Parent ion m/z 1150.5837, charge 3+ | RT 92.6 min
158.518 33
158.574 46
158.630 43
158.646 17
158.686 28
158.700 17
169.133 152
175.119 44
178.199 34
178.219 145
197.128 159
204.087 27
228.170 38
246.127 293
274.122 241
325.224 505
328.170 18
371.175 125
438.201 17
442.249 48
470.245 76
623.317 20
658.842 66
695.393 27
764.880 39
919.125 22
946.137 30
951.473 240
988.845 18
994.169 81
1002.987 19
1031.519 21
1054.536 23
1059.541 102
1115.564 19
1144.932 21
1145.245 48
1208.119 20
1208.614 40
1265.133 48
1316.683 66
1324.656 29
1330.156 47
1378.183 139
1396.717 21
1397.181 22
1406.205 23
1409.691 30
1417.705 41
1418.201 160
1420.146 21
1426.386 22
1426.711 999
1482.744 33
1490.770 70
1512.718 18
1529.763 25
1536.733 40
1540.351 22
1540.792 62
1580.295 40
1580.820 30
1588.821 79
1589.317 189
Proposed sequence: C[Carbamidomethyl]LPVKPPENGKIISGAMEPDREYYFGQVVR
Conf.: highly likely, 90%
Could also be: none in contention
Molecular formula: C154H241N41O45S2; Calculated mass: 3448.7272 Da; Bond coverage: 12 of 29; Organism: Macaca mulatta
What each peak is: {"PV-CO internal": 169.133, "y1": 175.119, "PV internal": 197.128, "VK internal": 228.170, "a2": 246.127, "b2": 274.122, "PVK internal": 325.224, "b3": 371.175, "PPEN internal": 438.201, "a4": 442.249, "b4": 470.245, "PPENGK internal": 623.317, "y10^2": 658.842, "b6": 695.393, "y12^2": 764.880, "y8": 1031.519, "y28^3": 1059.541, "y19^2": 1115.564, "y21^2": 1208.119, "y21^2 isotope": 1208.614, "y22^2": 1265.133, "y10": 1316.683, "y24^2": 1378.183, "y25-H2O^2": 1417.705, "y25-NH3^2": 1418.201, "y25^2": 1426.711, "y26^2": 1490.770, "b28-NH3^2": 1580.295, "y28^2": 1588.821, "y28^2 isotope": 1589.317}

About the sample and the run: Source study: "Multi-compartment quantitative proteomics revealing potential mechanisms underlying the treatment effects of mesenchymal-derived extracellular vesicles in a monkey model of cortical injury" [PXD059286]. Sample species: Macaca mulatta. Conditions of this sample: material: depleted plasma; health: cortical injury of primary motor cortex; time: 14 days after injury (before second infusion). Enzymatic digestion was performed using trypsin. Note that the data were acquired on Orbitrap Fusion Lumos with HCD fragmentation.